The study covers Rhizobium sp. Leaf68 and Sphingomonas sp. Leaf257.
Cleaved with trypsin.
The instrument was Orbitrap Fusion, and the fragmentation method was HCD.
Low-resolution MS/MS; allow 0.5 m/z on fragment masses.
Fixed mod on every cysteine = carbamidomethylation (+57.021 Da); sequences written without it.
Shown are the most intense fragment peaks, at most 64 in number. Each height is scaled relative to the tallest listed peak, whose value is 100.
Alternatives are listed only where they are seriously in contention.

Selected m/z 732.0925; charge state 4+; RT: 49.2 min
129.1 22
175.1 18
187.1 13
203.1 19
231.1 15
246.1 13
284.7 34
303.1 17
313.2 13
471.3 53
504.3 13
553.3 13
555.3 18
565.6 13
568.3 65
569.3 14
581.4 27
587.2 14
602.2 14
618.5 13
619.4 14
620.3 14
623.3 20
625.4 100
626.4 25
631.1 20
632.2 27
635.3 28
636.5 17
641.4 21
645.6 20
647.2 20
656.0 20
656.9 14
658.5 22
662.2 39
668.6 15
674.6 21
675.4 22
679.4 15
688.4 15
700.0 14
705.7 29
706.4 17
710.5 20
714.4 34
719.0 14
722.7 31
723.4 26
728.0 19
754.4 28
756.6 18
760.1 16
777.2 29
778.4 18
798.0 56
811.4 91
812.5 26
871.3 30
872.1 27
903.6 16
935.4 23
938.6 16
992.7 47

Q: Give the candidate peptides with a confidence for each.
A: TEEGKIYQRPFGGMM[+15.9949]QNMGEGPPAQR
ID confidence: high, 85%
Other candidates: TEEGKIYQRPFGGM[+15.9949]MQNMGEGPPAQR (very low, 15%)
Localization is not certain.

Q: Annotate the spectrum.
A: 625.4 = y6+; 811.4 = y8+; 568.3 = y5+; 798.0 = b14++; 471.3 = y4+; 992.7 = b17++; 662.2 = b17+++; 284.7 = y5++; 871.3 = b15++; 754.4 = y7+; 812.5 = y8+ 13C; 626.4 = y6+ 13C; 935.4 = b16++; 675.4 = b11++; 658.5 = b6+; 203.1 = a2+; 175.1 = y1+; 303.1 = y2+; 231.1 = b2+; 569.3 = y5+ 13C; 553.3 = b9++; 313.2 = y6++

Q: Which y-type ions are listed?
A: y1, y2, y4, y5, y6, y7 and y8.